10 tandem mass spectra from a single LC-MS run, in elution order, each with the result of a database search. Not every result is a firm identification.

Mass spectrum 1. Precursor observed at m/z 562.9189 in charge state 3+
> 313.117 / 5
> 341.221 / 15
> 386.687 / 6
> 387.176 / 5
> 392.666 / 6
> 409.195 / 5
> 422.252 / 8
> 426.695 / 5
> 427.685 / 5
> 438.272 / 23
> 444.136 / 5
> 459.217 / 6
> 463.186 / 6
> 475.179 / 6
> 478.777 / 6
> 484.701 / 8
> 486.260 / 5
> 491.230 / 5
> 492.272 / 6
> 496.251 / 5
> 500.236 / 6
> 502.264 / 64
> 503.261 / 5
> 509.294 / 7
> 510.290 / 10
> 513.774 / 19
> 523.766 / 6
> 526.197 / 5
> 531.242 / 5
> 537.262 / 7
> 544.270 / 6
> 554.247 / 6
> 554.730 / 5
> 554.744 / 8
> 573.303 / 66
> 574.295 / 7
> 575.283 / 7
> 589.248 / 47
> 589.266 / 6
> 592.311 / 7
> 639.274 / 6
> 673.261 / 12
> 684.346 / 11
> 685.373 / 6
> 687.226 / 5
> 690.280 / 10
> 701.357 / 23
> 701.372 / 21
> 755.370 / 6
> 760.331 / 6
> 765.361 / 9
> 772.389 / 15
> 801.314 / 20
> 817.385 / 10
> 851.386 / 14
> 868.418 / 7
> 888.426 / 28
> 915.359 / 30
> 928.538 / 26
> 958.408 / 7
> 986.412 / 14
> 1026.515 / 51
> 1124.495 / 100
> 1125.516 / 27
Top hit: KTES(ph)FQNAQAGSNPK - low; or KT(ph)ESFQNAQAGSNPK - low
The site of the modification is ambiguous.
Peak assignments for the leading candidate:
- y6, 573.30
- y5, 502.26
- b7, 915.36
- b8-H3PO4, 888.43
- y7, 701.36
- b6, 801.31
- y8, 772.39
- b8, 986.41
- b5, 673.26
- b7-H3PO4, 817.39
- b8-H2O^2, 484.70
- y9-H2O, 868.42
- b5-H3PO4, 575.28
- a8, 958.41
- b10-H3PO4^2, 544.27
- y8-NH3, 755.37
- b7-H3PO4^2, 409.20
- b4, 526.20

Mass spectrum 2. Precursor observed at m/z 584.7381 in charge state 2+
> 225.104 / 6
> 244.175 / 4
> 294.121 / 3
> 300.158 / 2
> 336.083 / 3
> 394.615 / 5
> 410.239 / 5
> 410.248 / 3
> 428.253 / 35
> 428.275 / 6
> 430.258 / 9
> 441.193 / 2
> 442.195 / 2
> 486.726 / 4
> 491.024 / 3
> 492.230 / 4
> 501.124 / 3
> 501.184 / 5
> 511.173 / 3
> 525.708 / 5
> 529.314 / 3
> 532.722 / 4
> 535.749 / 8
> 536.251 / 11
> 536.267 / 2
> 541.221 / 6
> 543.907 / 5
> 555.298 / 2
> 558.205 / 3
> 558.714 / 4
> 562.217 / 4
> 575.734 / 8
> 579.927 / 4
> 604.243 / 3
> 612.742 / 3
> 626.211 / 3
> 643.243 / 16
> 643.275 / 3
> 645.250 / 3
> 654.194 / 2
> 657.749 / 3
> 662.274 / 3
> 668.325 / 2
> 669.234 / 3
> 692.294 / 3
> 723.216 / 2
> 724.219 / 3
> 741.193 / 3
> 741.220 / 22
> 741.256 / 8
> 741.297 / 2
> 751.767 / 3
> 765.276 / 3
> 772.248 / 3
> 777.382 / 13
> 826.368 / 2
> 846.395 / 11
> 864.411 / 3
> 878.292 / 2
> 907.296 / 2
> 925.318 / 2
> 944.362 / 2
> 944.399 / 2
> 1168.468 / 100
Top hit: SHS(ph)FSDPSPK - high
Peak assignments:
- prec, 1168.47
- y4, 428.25
- b6, 741.22
- b6-H3PO4, 643.24
- y7, 777.38
- y8-H3PO4, 846.40
- prec-H2O^2, 575.73
- prec-H3PO4^2, 535.75
- y9^2, 541.22
- y4-H2O, 410.24
- y9-H3PO4^2, 492.23
- b3-H3PO4, 294.12
- b8-H2O, 907.30
- b8, 925.32
- y8, 944.36
- b4-H3PO4, 441.19
- b6-H2O, 723.22

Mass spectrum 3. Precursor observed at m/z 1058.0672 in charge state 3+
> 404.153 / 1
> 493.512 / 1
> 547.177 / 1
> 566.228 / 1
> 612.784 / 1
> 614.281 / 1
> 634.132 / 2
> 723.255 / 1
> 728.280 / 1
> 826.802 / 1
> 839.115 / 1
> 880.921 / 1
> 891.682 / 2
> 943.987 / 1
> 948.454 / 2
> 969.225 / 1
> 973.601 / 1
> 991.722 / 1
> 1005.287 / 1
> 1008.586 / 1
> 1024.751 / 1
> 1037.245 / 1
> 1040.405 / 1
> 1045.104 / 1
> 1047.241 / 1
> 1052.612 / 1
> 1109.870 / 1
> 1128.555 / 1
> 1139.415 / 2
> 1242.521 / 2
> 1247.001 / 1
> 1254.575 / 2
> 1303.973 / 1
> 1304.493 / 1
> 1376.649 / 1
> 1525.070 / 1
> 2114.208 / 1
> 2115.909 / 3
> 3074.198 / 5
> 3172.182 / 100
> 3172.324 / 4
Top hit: unknown

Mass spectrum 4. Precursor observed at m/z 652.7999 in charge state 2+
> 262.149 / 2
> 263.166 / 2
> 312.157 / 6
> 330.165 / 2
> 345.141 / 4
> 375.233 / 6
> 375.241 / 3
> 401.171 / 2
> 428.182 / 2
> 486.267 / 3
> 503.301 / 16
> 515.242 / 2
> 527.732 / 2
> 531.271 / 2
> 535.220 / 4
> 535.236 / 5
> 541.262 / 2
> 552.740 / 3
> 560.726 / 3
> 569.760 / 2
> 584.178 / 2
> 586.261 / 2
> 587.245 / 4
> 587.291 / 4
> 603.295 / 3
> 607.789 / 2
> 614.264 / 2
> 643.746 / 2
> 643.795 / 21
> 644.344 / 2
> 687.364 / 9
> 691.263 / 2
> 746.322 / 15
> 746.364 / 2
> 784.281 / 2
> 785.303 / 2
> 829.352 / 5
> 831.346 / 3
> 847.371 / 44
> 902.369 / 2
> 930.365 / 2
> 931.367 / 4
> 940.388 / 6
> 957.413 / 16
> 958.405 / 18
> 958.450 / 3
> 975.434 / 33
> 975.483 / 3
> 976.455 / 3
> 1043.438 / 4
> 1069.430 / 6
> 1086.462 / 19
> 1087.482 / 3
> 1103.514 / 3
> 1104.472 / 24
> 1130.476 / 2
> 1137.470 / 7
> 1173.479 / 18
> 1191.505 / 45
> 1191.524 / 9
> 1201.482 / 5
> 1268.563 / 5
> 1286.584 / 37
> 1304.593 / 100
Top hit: ISEQTY(ph)QLSR - very high
Peak assignments:
- prec, 1304.59
- y9, 1191.51
- y6, 847.37
- y7, 975.43
- y8, 1104.47
- prec-H2O^2, 643.80
- y8-H2O, 1086.46
- y7-NH3, 958.41
- y7-H2O, 957.41
- y5, 746.32
- b3-H2O, 312.16
- y3, 375.23
- y6-H2O, 829.35
- y9-H2O^2, 587.25
- int. SEQ, 345.14
- b8, 1043.44
- y8^2, 552.74
- y4-NH3, 486.27
- b5-H2O, 541.26
- a7, 902.37
- b3, 330.17
- b7, 930.37
- b9, 1130.48
- y2, 262.15

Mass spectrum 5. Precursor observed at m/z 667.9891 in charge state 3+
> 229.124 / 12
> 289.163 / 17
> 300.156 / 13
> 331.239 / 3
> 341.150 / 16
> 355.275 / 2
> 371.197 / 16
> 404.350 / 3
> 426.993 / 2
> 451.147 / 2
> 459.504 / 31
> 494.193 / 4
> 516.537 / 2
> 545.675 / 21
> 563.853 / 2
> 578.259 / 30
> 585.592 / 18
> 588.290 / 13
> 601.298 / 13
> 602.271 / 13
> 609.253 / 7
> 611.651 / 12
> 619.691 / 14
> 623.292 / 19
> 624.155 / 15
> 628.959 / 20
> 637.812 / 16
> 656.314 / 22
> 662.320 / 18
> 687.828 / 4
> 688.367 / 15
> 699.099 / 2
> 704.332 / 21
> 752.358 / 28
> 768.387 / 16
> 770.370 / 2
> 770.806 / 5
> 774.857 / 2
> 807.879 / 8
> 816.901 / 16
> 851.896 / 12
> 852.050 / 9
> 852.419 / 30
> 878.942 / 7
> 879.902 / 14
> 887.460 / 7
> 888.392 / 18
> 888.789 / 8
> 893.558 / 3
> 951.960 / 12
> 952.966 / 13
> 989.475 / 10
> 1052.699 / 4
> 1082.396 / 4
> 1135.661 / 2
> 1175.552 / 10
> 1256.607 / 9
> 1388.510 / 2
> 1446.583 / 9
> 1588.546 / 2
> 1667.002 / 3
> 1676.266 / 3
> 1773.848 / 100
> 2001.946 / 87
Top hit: VEAAQETVADY(ph)QQTIKK - high; or VEAAQETVADYQQT(ph)IKK - very low
The site of the modification is ambiguous.
Peak assignments for the leading candidate:
- y15, 1773.85
- prec, 2001.95
- y12^2, 752.36
- prec-NH3^3, 662.32
- b4, 371.20
- b3, 300.16
- y16^2, 951.96
- y14^2, 851.90
- y10-NH3, 1256.61
- y13-NH3^2, 807.88
- y11^2, 687.83

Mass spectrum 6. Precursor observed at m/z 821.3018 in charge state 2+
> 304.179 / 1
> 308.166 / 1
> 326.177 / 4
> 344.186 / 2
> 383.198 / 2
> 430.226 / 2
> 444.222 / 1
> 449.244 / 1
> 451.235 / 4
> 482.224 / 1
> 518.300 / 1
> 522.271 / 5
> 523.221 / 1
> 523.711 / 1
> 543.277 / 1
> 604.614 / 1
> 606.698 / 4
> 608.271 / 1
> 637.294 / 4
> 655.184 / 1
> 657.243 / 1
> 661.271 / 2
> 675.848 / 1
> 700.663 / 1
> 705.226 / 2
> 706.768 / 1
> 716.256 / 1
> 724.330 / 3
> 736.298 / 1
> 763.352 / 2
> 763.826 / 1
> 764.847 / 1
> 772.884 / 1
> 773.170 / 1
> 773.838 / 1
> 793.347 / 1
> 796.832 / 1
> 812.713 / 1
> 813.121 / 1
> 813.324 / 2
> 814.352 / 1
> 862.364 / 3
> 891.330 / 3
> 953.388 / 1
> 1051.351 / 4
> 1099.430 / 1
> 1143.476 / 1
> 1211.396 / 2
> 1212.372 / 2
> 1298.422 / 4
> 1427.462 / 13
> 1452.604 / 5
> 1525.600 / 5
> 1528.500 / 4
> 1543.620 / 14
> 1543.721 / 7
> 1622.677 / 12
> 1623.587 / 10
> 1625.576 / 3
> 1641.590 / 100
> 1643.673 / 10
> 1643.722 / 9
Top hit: LTESC(cam)C(cam)S(ph)SDAFER - high
Peak assignments:
- y11, 1427.46
- y4, 522.27
- y10, 1298.42
- b3-H2O, 326.18
- y12, 1528.50
- y3, 451.24
- y8, 1051.35
- y5, 637.29
- y6, 724.33
- y7, 891.33
- y9, 1211.40
- y11-H2O^2, 705.23
- b3, 344.19
- y7-H3PO4, 793.35
- y8-H3PO4, 953.39

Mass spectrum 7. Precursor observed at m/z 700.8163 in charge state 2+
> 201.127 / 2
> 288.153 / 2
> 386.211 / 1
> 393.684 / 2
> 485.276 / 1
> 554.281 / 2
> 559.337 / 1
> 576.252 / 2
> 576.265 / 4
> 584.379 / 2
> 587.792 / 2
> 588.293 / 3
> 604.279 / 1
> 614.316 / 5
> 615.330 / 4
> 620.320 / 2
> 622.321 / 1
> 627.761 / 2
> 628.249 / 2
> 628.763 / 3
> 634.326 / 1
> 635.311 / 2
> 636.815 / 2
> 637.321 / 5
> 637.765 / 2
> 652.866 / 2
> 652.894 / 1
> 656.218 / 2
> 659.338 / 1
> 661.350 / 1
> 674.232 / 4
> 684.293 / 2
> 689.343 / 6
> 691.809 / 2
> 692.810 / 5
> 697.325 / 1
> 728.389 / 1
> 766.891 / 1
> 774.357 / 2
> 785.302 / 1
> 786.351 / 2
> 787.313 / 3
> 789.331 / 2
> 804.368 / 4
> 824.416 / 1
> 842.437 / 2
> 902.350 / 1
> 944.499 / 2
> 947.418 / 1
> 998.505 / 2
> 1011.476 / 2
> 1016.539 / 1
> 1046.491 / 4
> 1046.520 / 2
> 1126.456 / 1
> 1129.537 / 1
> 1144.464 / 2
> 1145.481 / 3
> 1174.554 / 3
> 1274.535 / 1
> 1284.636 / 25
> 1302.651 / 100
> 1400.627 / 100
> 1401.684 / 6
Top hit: KQELDLNSS(ph)MR - low; or KQELDLNS(ph)SMR - very low
The site of the modification is ambiguous.
Peak assignments for the leading candidate:
- prec, 1400.63
- y6-H3PO4, 689.34
- b5, 614.32
- y9-H3PO4, 1046.49
- y5, 674.23
- y7-H3PO4, 804.37
- y10-H3PO4, 1174.55
- y6, 787.31
- y9, 1144.46
- prec-H2O^2, 691.81
- y5-H2O, 656.22
- y10-H2O^2, 627.76
- y5-H3PO4, 576.25
- y10-NH3^2, 628.25
- b7-NH3, 824.42
- y7, 902.35
- y9-H2O, 1126.46

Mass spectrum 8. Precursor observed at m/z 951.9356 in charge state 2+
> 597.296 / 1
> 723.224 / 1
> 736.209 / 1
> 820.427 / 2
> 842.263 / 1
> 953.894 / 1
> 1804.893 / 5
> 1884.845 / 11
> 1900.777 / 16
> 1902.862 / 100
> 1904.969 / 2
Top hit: ERVPDS(ph)PSPAPSLEEGR - very low; or ERVPDSPS(ph)PAPSLEEGR - very low; or ERVPDSPSPAPS(ph)LEEGR - very low
The site of the modification is ambiguous.
Peak assignments for the leading candidate:
- prec, 1902.86
- b5, 597.30

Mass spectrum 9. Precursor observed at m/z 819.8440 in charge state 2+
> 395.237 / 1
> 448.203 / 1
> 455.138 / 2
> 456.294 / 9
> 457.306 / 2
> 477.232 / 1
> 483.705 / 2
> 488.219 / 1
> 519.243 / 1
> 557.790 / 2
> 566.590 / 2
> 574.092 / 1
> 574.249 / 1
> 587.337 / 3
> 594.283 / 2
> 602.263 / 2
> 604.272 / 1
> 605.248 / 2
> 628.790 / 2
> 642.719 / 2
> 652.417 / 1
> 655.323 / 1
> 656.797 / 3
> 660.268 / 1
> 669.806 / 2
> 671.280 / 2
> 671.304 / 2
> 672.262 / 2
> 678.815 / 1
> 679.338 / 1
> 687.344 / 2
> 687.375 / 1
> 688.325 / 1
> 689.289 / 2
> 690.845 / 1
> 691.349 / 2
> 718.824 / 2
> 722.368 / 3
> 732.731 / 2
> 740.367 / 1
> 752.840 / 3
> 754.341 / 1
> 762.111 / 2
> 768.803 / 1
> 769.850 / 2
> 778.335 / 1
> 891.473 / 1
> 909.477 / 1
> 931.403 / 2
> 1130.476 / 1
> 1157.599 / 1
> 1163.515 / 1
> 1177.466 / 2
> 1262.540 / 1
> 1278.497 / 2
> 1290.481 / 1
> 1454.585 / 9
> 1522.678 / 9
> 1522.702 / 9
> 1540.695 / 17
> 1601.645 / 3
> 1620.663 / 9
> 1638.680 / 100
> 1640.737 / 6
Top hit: SPTS(ph)PTS(ph)PHMPALR - very low; or SPT(ph)SPTS(ph)PHMPALR - very low; or S(ph)PTSPTS(ph)PHMPALR - very low
The site of the modification is ambiguous.
Peak assignments for the leading candidate:
- prec, 1638.68
- y4, 456.29
- y12, 1454.59
- y5, 587.34
- y12-H3PO4^2, 678.82

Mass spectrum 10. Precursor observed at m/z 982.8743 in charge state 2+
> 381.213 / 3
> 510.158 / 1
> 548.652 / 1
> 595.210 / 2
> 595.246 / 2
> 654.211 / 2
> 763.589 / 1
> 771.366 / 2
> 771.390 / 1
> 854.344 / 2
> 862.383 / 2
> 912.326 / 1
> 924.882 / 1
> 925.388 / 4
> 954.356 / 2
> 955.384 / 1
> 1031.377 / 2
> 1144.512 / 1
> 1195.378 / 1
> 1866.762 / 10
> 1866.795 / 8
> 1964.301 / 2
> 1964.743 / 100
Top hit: GPSS(ph)EGPEEEDGEGFSFK - very low; or GPS(ph)SEGPEEEDGEGFSFK - very low
The site of the modification is ambiguous.
Peak assignments for the leading candidate:
- prec, 1964.74
- y3, 381.21
- y7, 771.37
- y17^2, 954.36

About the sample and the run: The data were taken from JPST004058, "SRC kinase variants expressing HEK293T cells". Origin (species): Homo sapiens. Recorded for this sample: strain: HEK293T; material: cell lysate; extract: TiO2 phosphopeptide enrichment. For digestion, trypsin was used.